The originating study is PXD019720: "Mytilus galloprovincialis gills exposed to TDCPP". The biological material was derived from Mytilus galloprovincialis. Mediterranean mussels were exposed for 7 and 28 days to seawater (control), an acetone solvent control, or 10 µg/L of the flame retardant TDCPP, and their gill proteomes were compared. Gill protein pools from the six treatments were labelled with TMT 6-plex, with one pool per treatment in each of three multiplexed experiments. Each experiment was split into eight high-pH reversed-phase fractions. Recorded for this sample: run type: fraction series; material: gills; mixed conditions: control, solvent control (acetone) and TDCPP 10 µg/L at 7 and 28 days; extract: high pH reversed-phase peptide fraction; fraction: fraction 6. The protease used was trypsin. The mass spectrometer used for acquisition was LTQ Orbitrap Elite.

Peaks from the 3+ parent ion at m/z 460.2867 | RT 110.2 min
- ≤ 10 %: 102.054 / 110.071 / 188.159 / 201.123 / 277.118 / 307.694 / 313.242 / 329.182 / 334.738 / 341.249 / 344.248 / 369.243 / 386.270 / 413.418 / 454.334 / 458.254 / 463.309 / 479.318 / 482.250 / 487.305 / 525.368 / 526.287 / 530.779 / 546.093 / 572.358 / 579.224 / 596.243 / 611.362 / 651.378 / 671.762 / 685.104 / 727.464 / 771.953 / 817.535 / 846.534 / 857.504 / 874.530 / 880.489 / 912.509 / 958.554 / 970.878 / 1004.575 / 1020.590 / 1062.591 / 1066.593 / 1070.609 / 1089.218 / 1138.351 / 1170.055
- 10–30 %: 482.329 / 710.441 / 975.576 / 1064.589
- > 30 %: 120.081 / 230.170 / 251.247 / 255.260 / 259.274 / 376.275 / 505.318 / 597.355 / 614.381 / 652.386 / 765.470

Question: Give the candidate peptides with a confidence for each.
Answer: (tmt)-RIDIFEK(tmt) (confidence 99%)

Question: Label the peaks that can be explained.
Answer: {"102.05": "E immonium", "120.08": "F immonium", "230.17": "cleaved tag", "277.12": "internal-FE", "307.69": "b_3 2+", "376.28": "y_1", "386.27": "b_1", "482.33": "b_2-NH3", "487.31": "y_2-H2O", "505.32": "y_2", "597.36": "b_3-NH3", "614.38": "b_3", "652.39": "y_3", "710.44": "b_4-NH3", "727.46": "b_4", "765.47": "y_4", "846.53": "a_5", "857.50": "b_5-NH3", "874.53": "b_5", "880.49": "y_5", "975.58": "y_6-H2O"}